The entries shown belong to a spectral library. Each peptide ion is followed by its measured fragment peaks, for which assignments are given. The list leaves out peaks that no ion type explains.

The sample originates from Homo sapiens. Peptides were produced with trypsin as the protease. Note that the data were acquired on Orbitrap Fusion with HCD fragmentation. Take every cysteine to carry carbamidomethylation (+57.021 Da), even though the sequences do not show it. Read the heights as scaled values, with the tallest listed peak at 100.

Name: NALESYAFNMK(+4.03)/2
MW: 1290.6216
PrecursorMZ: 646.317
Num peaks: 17
120.081 11 imm F
136.075 9 imm Y
158.092 67 a2
186.087 49 b2
243.133 15 int. LE
282.142 12 b3-NH3
282.178 12 y2
299.169 48 b3
379.197 12 y3-NH3
396.220 27 y3
543.285 33 y4
614.325 36 y5
777.399 21 y6
864.423 99 y7
975.452 26 y8-H2O
993.459 100 y8
1106.543 67 y9
Match confidence: 0.99

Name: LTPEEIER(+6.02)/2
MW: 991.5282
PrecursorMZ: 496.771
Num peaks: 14
181.139 17 y1
187.144 21 a2
199.108 13 int. TP
215.139 14 b2
227.103 14 int. PE
310.179 5 y2
356.144 5 int. PEE
380.700 6 y6-H2O²⁺
389.706 73 y6²⁺
423.265 10 y3
552.310 49 y4
663.339 5 y5-H2O
681.352 55 y5
778.403 100 y6
Match confidence: 0.99

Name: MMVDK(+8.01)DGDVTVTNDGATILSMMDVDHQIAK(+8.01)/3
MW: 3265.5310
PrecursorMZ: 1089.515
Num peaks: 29
137.116 22 y1-H2O
201.122 19 int. VT
226.163 20 y2
235.092 27 a2
263.087 41 b2
339.247 16 y3
467.307 25 y4
542.224 23 b10-NH3²⁺
604.367 60 y5
641.807 19 y11²⁺
719.387 32 y6
728.322 23 b6
793.844 13 b15²⁺
818.458 35 y7
870.884 24 b17-H2O²⁺
900.370 27 b8
933.490 42 y8
981.418 11 b9-H2O
999.441 44 b9
1064.523 48 y9
1082.482 13 b10-H2O
1100.496 19 b10
1181.534 15 b11-H2O
1195.563 37 y10
1199.559 35 b11
1282.593 100 y11
1395.675 68 y12
1508.761 14 y13
1509.765 18 y13 iso1
Match confidence: 0.99